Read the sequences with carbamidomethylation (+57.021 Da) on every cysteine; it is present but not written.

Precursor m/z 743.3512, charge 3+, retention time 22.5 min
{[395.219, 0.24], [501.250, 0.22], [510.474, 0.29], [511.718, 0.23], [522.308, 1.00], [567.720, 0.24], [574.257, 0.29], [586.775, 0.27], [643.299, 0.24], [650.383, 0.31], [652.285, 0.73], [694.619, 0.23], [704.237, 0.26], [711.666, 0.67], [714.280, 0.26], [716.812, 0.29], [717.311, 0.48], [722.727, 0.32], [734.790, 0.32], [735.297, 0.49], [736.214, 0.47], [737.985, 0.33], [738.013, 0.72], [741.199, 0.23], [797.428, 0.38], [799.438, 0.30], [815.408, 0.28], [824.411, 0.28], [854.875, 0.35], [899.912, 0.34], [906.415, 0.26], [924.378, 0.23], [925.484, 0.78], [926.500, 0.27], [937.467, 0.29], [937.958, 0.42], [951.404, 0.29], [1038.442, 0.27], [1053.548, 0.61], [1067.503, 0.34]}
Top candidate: PPCPEPSSVSHQQFQPLHR - 90%
PTMs: only the fixed ones; Mass error: -12.3 ppm; Observed mass: 2227.032 Da; Stretches of unproven order: P1-C3, P4-E5, P6-V9, F14-Q15, P16-R19
Marked peaks: {"y4": 522.31, "b12^2+": 652.29, "y6": 797.43, "y14-H2O^2+": 815.41, "y14^2+": 824.41, "y7": 925.48, "y16^2+": 937.47, "b9": 951.40, "b10": 1038.44, "y8": 1053.55}

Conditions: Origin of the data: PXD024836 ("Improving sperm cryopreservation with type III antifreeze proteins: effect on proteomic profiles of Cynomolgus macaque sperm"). Sample conditions: organism: Macaca fascicularis; material: sperm. Proteins were cut into peptides with trypsin. Recorded on timsTOF Pro.